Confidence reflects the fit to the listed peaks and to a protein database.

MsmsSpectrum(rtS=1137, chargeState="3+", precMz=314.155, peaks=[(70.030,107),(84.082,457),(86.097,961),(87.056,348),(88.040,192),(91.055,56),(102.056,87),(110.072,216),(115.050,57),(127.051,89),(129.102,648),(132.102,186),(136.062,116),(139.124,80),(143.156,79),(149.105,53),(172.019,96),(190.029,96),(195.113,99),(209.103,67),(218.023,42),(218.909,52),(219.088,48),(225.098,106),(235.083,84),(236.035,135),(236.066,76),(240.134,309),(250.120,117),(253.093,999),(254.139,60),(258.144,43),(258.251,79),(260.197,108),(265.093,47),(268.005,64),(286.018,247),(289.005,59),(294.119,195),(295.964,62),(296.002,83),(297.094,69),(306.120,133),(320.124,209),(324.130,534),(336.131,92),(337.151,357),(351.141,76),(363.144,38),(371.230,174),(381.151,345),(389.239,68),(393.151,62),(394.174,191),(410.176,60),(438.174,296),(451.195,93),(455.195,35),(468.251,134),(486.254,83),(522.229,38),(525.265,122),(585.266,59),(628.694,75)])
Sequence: DHAGGNEKL
ID confidence: high, 99%
Formula: C38H61N13O15 | Theoretical neutral mass: 939.4410 Da | Matched intensity: 58% | Bonds covered: 7 of 8 | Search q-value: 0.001 | Source protein: Hydroxyacylglutathione hydrolase, mitochondrial (HAGH, Q16775) | Location: 106-114
Interpreted peaks: Imm-K-NH3 = 84.082, Imm-L/I = 86.097, Imm-N = 87.056, a1 = 88.040, Imm-E = 102.056, Imm-H = 110.072, internal GG = 115.050, b2(2+) = 127.051, y1 = 132.102, internal HA = 209.103, a2 = 225.098, b2-H2O = 235.083, internal EK-H2O = 240.134, b2 = 253.093, internal EK = 258.144, y2 = 260.197, b3-H2O = 306.120, b3 = 324.130, b4-H2O = 363.144, y3-H2O = 371.230, b4 = 381.151, y3 = 389.239, a5 = 410.176, b5 = 438.174, y4-NH3 = 486.254

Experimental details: Organism of origin: Homo sapiens. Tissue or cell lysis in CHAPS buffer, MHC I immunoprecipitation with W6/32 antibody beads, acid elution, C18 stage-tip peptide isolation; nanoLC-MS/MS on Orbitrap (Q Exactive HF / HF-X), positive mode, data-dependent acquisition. The peptides under study were measured in the absence of a protease digestion step.